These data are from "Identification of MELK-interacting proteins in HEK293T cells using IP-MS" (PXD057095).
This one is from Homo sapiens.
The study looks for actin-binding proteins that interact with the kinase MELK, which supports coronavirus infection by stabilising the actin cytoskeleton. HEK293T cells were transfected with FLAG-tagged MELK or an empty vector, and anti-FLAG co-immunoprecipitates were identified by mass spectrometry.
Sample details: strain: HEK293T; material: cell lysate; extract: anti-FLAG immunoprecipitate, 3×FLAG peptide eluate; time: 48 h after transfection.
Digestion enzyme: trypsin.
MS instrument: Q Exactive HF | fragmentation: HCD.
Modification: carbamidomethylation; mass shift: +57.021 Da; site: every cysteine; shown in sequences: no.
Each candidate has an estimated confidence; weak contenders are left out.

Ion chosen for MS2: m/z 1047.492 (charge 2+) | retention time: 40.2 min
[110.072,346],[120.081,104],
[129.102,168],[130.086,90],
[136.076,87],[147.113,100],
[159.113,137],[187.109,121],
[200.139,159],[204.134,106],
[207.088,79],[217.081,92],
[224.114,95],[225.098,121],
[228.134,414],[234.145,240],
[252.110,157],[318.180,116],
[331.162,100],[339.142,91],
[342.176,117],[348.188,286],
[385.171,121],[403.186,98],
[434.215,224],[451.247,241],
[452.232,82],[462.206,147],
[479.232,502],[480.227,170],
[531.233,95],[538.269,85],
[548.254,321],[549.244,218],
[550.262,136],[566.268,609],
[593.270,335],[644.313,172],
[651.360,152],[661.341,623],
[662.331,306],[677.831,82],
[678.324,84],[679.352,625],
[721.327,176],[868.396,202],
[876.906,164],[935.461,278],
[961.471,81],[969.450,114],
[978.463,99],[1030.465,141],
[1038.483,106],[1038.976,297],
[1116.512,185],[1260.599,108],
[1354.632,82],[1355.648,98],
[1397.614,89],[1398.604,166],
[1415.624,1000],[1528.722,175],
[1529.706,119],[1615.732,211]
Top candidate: NLNHSLPSDFTFQNMNSK [0.98]
PTMs: none
Formula: C90H136N26O30S
Theoretical neutral mass: 2092.9636 Da
Explained intensity: 75%
Backbone bonds with an ion: 13 of 17
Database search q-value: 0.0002
From protein: Serine/threonine-protein kinase 38 (STK38, Q15208)
Residues: 248-265
Order not fixed by the main ion series: N1-L2, P7-D9, N14-M15
Fragment assignments: 110.07 (immonium H), 120.08 (immonium F), 129.10 (y_1-18), 130.09 (y_1-17), 147.11 (y_1), 200.14 (a_2), 207.09 (internal HS-18), 224.11 (internal NH-28), 225.10 (internal HS), 228.13 (b_2), 234.15 (y_2), 252.11 (internal NH), 331.16 (y_3-17), 339.14 (internal NHS), 342.18 (b_3), 348.19 (y_3), 462.21 (b_4-17), 479.23 (b_4), 538.27 (a_5), 548.25 (b_5-18), 549.24 (b_5-17), 566.27 (b_5), 593.27 (y_5), 651.36 (a_6), 661.34 (b_6-18), 662.33 (b_6-17), 678.32 (b_12-18(2+)), 679.35 (b_6), 721.33 (y_6), 868.40 (y_7), 876.91 (y_15(2+)), 969.45 (y_8), 978.46 (b_9), 1038.48 (precursor-18(2+)), 1038.98 (precursor-17(2+)), 1116.51 (y_9), 1355.65 (b_12-18), 1397.61 (y_12-18), 1398.60 (y_12-17), 1415.62 (y_12), 1528.72 (y_13)